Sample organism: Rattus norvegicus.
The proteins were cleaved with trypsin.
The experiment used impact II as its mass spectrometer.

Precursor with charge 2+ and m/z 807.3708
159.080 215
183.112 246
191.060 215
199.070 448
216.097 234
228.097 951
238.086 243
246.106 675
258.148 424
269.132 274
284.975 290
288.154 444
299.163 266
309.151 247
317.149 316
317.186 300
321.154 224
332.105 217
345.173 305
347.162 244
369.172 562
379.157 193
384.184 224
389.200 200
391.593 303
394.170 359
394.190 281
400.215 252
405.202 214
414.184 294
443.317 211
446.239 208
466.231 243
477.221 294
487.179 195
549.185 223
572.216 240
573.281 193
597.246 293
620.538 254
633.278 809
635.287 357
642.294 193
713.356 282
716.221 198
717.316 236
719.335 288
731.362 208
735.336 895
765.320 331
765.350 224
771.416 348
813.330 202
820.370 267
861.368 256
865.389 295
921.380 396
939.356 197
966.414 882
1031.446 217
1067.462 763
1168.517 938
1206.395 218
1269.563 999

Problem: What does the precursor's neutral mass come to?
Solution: A neutral mass of 1612.727 Da follows from (m/z − 1.00728) × 2.

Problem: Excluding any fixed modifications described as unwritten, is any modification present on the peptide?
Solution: Negative.

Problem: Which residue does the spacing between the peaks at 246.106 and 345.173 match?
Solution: Observed difference: 99.067. Matching residue: valine (V). Residue mass: 99.068.

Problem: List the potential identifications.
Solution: SASVTTTTMTGGGGEEK
Confidence: 0.99

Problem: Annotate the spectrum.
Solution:
* 405.202 = y3
* 633.278 = y7
* 865.389 = y9
* 966.414 = y10
* 1067.462 = y11
* 1168.517 = y12
* 1269.563 = y13
* 635.287 = y13²⁺
* 246.106 = b3
* 345.173 = b4
* 258.148 = y2-H2O
* 717.316 = y8-NH3
* 719.335 = y15-H2O²⁺
* 228.097 = b3-H2O
* 731.362 = b8-H2O
* 216.097 = int(TGG)
* 288.154 = int(SVT)
* 389.200 = int(SVTT)

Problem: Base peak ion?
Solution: m/z 1269.563 is y13: the last 13 residues (TTTTMTGGGGEEK), charge 1+.

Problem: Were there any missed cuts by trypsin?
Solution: Zero.

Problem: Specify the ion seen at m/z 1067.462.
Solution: The ion at m/z 1067.462 is y11, corresponding to the last 11 residues (TTMTGGGGEEK), charge 1+.